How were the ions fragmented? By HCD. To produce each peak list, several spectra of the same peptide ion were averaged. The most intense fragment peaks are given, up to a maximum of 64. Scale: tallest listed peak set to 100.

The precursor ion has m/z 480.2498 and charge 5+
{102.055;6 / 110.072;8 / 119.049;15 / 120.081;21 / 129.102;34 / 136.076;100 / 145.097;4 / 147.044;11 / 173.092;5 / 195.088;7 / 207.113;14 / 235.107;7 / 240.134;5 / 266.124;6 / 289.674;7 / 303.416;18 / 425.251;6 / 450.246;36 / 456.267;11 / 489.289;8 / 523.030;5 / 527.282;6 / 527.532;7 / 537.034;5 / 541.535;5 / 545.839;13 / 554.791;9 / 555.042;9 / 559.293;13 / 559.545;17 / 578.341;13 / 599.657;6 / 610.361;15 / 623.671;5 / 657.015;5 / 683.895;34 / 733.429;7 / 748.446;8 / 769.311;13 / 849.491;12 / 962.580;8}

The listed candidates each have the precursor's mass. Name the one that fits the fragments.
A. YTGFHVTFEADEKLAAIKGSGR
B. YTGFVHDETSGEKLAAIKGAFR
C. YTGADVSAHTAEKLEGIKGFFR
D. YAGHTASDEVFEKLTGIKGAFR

D; YAGHTASDEVFEKLTGIKGAFR.

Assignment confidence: 0.99
Fragment assignments: 102.06 Imm-E; 110.07 Imm-H; 120.08 Imm-F; 136.08 Imm-Y; 145.10 internal-TA-CO; 173.09 internal-TA; 195.09 internal-GH; 207.11 a2; 235.11 b2; 266.12 internal-AGH; 289.67 y5++; 425.25 y8++; 450.25 y4; 456.27 y12+++; 489.29 y13+++; 545.84 y10++; 578.34 y5; 599.66 y16+++; 610.36 y11++; 657.02 y18+++; 683.90 y12++; 733.43 y13++; 748.45 y7; 849.49 y8; 962.58 y9